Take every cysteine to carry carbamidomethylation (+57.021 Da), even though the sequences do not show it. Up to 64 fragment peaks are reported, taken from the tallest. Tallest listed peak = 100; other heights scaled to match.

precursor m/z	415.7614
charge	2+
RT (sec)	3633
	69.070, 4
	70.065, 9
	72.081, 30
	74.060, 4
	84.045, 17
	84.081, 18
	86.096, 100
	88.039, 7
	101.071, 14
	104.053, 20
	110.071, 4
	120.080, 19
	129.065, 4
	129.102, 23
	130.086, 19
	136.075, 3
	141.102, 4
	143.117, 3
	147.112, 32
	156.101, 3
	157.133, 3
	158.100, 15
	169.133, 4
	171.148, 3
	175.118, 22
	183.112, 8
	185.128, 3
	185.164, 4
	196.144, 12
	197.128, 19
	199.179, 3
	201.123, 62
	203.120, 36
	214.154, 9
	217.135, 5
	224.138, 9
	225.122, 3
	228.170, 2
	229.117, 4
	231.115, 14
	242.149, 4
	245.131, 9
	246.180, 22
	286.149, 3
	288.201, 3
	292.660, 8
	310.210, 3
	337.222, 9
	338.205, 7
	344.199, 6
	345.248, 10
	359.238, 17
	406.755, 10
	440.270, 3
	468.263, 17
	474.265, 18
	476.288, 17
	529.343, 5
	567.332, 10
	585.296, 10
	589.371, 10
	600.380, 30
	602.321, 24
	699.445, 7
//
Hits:
* QLIMVVK	very strong
PTMs: none | Elemental formula: C38H71N9O9S | Error: -1.6 ppm | Protein match: Clathrin heavy chain (MEDL_5852, A0A8S3Q3R5) | Location: 837-843 | Organism: Mytilus edulis | Order not shown by the fragments: Q1-L2
Peak annotations:
* 72.081 = imm. V
* 84.045 = imm. Q-NH3
* 84.081 = imm. K-NH3
* 86.096 = imm. L/I
* 101.071 = a1
* 104.053 = imm. M
* 129.102 = y1-H2O
* 130.086 = y1-NH3
* 147.112 = y1
* 203.120 = internal MV-CO
* 214.154 = a2
* 217.135 = internal IM-CO
* 224.138 = b2-H2O
* 225.122 = b2-NH3
* 228.170 = y2-H2O
* 231.115 = internal MV
* 242.149 = b2
* 245.131 = internal IM
* 246.180 = y2
* 337.222 = b3-H2O
* 338.205 = b3-NH3
* 344.199 = internal IMV
* 345.248 = y3
* 406.755 = p-H2O++
* 468.263 = b4-H2O
* 476.288 = y4
* 567.332 = b5-H2O
* 589.371 = y5

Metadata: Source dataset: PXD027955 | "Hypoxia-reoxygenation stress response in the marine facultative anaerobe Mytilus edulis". Taxonomy: Mytilus edulis. Conditions of this sample: material: digestive gland mitochondria; extract: phosphoprotein enrichment; treatment: hypoxia-reoxygenation (10 min anoxia, 15 min reoxygenation). Proteins were proteolysed with trypsin. Measurements were performed with Q Exactive as the instrument.